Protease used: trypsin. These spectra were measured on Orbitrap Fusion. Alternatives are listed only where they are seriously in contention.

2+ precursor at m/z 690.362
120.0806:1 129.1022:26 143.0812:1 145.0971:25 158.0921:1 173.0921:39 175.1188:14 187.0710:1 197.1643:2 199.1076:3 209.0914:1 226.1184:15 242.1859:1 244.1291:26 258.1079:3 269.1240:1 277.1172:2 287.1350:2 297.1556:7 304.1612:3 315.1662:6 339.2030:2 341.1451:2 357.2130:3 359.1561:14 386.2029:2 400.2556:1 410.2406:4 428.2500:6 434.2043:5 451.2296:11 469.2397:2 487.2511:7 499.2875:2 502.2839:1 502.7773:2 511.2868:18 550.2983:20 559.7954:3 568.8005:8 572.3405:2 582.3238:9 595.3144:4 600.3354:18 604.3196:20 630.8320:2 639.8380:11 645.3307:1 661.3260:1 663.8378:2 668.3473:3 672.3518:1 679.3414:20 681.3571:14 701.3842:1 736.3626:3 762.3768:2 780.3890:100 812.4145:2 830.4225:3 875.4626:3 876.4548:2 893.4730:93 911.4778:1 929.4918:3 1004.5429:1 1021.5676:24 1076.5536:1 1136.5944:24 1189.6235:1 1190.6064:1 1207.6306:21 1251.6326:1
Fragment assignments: 175.1188 (y1); 304.1612 (y2); 451.2296 (y3); 550.2983 (y4); 679.3414 (y5); 780.3890 (y6); 893.4730 (y7); 1021.5676 (y8); 511.2868 (y8++); 1136.5944 (y9); 568.8005 (y9++); 1207.6306 (y10); 604.3196 (y10++); 639.8380 (y11++); 173.0921 (b2); 244.1291 (b3); 359.1561 (b4); 487.2511 (b5); 600.3354 (b6); 701.3842 (b7); 830.4225 (b8); 929.4918 (b9); 1076.5536 (b10); 158.0921 (y1-NH3); 287.1350 (y2-NH3); 434.2043 (y3-NH3); 661.3260 (y5-H2O); 762.3768 (y6-H2O); 875.4626 (y7-H2O); 1004.5429 (y8-NH3); 502.2839 (y8-H2O++); 502.7773 (y8-NH3++); 559.7954 (y9-H2O++); 1189.6235 (y10-H2O); 1190.6064 (y10-NH3); 595.3144 (y10-H2O++); 630.8320 (y11-H2O++); 226.1184 (b3-H2O); 341.1451 (b4-H2O); 469.2397 (b5-H2O); 582.3238 (b6-H2O); 812.4145 (b8-H2O); 911.4778 (b9-H2O); 145.0971 (a2); 572.3405 (a6); 681.3571 (precursor-H2O++); 143.0812 (int AA); 187.0710 (int AD); 242.1859 (int KL); 258.1079 (int AAD); 277.1172 (int FE); 315.1662 (int ADK); 357.2130 (int DKL); 386.2029 (int AADK); 428.2500 (int ADKL); 120.0806 (immonium F)
Sequences that fit:
1. TAADKLTEVFER | almost certain, 99%
Theoretical neutral mass: 1378.7092 Da